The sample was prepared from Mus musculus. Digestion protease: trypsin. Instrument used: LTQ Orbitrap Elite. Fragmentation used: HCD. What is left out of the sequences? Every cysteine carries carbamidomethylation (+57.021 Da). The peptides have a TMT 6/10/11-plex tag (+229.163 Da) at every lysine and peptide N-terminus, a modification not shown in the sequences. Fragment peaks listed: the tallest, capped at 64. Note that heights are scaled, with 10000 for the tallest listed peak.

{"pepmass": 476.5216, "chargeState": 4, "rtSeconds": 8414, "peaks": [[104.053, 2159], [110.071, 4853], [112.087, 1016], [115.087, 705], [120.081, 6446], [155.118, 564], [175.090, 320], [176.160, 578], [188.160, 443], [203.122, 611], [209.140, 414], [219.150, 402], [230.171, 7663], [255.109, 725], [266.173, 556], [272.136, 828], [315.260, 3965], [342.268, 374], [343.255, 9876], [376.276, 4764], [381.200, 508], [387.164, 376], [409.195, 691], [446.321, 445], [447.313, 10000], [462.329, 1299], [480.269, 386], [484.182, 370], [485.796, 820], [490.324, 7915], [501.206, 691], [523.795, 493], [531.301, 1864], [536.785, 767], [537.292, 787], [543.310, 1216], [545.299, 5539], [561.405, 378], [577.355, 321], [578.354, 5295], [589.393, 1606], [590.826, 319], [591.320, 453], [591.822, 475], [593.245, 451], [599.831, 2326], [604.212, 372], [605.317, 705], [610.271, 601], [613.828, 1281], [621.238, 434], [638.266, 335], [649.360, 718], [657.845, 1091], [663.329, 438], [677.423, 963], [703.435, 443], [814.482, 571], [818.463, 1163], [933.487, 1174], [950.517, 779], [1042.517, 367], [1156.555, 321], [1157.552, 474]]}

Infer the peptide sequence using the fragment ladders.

Precursor record: m/z 476.5216 | charge 4+ | neutral mass 1902.057 Da.

From the C-terminus, the y series, with water plus one proton (19.018) as its origin:
y1 376.276: +357.258 = K(+229.16)
y2 447.313: +71.037 = A
y3 578.354: +131.041 = M
y4 677.423: +99.069 = V
y5 814.482: +137.059 = H
From the end of the y ladder to the whole peptide (MH+): 1088.58 = a gap, left open

b series, read from the N-terminus, starting from a proton (1.007):
b1 343.255: +342.248 = L/I with the terminal +229.16
b2 490.324: +147.069 = F
b3 589.393: +99.069 = V
b4 703.435: +114.042 = N
b5 818.463: +115.028 = D
b6 933.487: +115.024 = D

Across the two ladders, b 933.487 to the complement of y 814.482: 156.10 = R

Calculated mass 1902.055 Da; matched peptide IFVNDDRHVMAK. Telling L from I takes more than these masses.

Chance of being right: 99%
Marked peaks: y1+ (376.276), y2+ (447.313), y3+ (578.354), y4+ (677.423), y5+ (814.482), y6++ (485.796), y7++ (543.310), y9++ (657.845), b1+ (343.255), b2+ (490.324), b3+ (589.393), b4+ (703.435), b5+ (818.463), b6+ (933.487), b7++ (545.299), b8++ (613.828), y8-H2O++ (591.822), b7-NH3++ (536.785), b8-NH3++ (605.317), a1+ (315.260), a2+ (462.329), internal DR (272.136), internal DDR (387.164), internal DRH (409.195), internal NDDR (501.206), Imm-M (104.053), Imm-H (110.071), Imm-R-NH3 (112.087), Imm-F (120.081), tag ion (230.171)